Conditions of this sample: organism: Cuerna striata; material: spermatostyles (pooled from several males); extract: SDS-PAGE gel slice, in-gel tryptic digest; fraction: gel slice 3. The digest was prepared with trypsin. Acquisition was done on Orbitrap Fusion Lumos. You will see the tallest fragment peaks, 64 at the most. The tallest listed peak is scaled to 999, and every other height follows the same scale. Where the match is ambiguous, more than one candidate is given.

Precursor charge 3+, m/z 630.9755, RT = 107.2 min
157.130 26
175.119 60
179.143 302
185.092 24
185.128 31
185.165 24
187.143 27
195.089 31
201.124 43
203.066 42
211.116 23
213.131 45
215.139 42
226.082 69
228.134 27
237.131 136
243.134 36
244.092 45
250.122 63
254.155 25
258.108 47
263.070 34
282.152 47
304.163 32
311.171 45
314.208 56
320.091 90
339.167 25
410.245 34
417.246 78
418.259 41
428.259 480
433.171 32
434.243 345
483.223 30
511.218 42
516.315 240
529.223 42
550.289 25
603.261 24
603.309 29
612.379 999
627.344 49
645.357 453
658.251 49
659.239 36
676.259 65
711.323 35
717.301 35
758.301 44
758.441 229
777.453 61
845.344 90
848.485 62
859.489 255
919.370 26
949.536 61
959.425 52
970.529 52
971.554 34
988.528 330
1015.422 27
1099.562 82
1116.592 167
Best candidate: ENIGDM[Oxidation]VQETLEVLER, 99%
Error: +0.3 ppm
Matched intensity: 44%
Cleavages seen: 12 of 15
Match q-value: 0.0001
Protein match: Parkin coregulated gene protein homolog (g.27822, A0A1B6G4I2)
Location: 207-222
Observed mass: 1889.905 Da
Assigned peaks:
157.130 26 n/a
175.119 60 y1+
179.143 302 n/a
185.092 24 n/a
185.128 31 n/a
185.165 24 n/a
187.143 27 internal-TL-CO
195.089 31 n/a
201.124 43 n/a
203.066 42 n/a
211.116 23 n/a
213.131 45 n/a
215.139 42 internal-TL
226.082 69 b2-H2O+
228.134 27 internal-NI
237.131 136 n/a
243.134 36 internal-LE
244.092 45 b2+
250.122 63 n/a
254.155 25 n/a
258.108 47 internal-QE
263.070 34 internal-DM[Oxidation]
282.152 47 n/a
304.163 32 y2+
311.171 45 n/a
314.208 56 n/a
320.091 90 internal-GDM[Oxidation]
339.167 25 b3-H2O+
410.245 34 n/a
417.246 78 y3+
418.259 41 n/a
428.259 480 n/a
433.171 32 n/a
434.243 345 n/a
483.223 30 n/a
511.218 42 b5-H2O+
516.315 240 y4+
529.223 42 b5+
550.289 25 y9-NH3++
603.261 24 n/a
603.309 29 n/a
612.379 999 n/a
627.344 49 y5-H2O+
645.357 453 y5+
658.251 49 b6-H2O+
659.239 36 b6-NH3+
676.259 65 b6+
711.323 35 n/a
717.301 35 n/a
758.301 44 b7-NH3+
758.441 229 y6+
777.453 61 n/a
845.344 90 n/a
848.485 62 n/a
859.489 255 y7+
919.370 26 n/a
949.536 61 n/a
959.425 52 n/a
970.529 52 y8-H2O+
971.554 34 n/a
988.528 330 y8+
1015.422 27 n/a
1099.562 82 y9-NH3+
1116.592 167 y9+